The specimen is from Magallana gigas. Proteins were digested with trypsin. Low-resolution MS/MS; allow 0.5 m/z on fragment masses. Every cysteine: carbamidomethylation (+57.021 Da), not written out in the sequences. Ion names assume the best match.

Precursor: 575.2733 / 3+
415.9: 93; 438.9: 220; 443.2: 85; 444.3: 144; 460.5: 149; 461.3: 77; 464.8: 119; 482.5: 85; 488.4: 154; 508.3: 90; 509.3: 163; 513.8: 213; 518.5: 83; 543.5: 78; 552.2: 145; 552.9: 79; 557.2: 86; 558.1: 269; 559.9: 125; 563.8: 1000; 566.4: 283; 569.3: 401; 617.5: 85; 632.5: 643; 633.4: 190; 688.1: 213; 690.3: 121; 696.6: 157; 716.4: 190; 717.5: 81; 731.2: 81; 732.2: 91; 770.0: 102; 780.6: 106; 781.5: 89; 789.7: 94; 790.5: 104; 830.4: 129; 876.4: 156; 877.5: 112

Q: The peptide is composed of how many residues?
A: 14 residues long.

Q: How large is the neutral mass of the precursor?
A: That works out to 1722.798 Da: (m/z − 1.00728) × 3.

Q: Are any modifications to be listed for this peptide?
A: Nope.

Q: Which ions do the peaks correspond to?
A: 632.5 [y10++], 569.3 [p-H2O+++], 438.9 [y7++], 716.4 [y6], 696.6 [y11++], 876.4 [y7], 488.4 [y8++], 552.2 [y9++], 877.5 [y7 13C], 770.0 [y12++], 482.5 [y4], 443.2 [b4-H2O], 717.5 [y6 13C], 543.5 [y9-H2O++]

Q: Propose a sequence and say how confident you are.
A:
* QGFQCQVCSFVVHK (prob. 99%)

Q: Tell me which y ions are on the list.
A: y4, y6, y7, y8, y9, y10, y11 and y12.

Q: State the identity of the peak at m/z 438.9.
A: m/z 438.9 is y7++: the last 7 residues (CSFVVHK), charge 2+.

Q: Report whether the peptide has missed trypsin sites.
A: No.